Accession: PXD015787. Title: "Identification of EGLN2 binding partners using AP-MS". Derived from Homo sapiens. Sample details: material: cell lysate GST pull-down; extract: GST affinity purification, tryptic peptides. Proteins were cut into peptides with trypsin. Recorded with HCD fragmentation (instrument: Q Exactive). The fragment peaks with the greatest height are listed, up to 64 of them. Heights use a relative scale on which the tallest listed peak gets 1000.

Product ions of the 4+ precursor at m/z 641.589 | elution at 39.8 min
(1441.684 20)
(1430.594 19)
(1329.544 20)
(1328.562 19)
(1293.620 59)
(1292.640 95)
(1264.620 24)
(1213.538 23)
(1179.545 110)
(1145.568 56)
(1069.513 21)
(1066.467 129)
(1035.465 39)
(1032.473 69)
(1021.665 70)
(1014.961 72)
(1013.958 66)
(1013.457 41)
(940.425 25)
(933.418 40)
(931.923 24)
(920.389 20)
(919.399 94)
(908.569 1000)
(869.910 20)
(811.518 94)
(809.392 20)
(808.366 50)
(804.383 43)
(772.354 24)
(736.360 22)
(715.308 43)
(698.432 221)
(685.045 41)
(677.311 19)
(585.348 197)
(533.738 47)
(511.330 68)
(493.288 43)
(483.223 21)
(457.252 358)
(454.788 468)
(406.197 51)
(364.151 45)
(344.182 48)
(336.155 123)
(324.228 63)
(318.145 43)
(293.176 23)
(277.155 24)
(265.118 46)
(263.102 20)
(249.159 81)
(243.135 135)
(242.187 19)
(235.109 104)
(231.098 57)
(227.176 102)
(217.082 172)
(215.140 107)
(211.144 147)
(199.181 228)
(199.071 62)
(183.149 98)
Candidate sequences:
- TN[+0.9840]FFGTRDVC[+57.0215]TELLPLIKPQGR, 98%
Mods: deamidation on N2 and carbamidomethylation on C10; Backbone bonds with an ion: 11 of 21; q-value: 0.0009; From protein: Carbonyl reductase [NADPH] 1 (CBR1, P16152); Protein's organism: Homo sapiens; Observed mass: 2562.327 Da
Annotation:
(1441.684 20) "none"
(1430.594 19) "none"
(1329.544 20) "none"
(1328.562 19) "none"
(1293.620 59) "none"
(1292.640 95) "none"
(1264.620 24) "none"
(1213.538 23) "none"
(1179.545 110) "none"
(1145.568 56) "none"
(1069.513 21) "none"
(1066.467 129) "none"
(1035.465 39) "none"
(1032.473 69) "none"
(1021.665 70) "none"
(1014.961 72) "none"
(1013.958 66) "none"
(1013.457 41) "none"
(940.425 25) "b8"
(933.418 40) "none"
(931.923 24) "none"
(920.389 20) "none"
(919.399 94) "none"
(908.569 1000) "y8"
(869.910 20) "none"
(811.518 94) "y7"
(809.392 20) "none"
(808.366 50) "b7-NH3"
(804.383 43) "none"
(772.354 24) "none"
(736.360 22) "none"
(715.308 43) "b12++"
(698.432 221) "y6"
(685.045 41) "y18+++"
(677.311 19) "none"
(585.348 197) "y5"
(533.738 47) "none"
(511.330 68) "y9++"
(493.288 43) "none"
(483.223 21) "none"
(457.252 358) "y4"
(454.788 468) "y8++"
(406.197 51) "none"
(364.151 45) "b3"
(344.182 48) "int TEL"
(336.155 123) "a3"
(324.228 63) "int LLP"
(318.145 43) "none"
(293.176 23) "y5++"
(277.155 24) "none"
(265.118 46) "none"
(263.102 20) "int N[+0.9840]F"
(249.159 81) "none"
(243.135 135) "int EL"
(242.187 19) "int IK"
(235.109 104) "int N[+0.9840]F-CO"
(231.098 57) "int TE"
(227.176 102) "int LL"
(217.082 172) "b2"
(215.140 107) "int EL-CO"
(211.144 147) "int LP"
(199.181 228) "int LL-CO"
(199.071 62) "b2-H2O"
(183.149 98) "int LP-CO"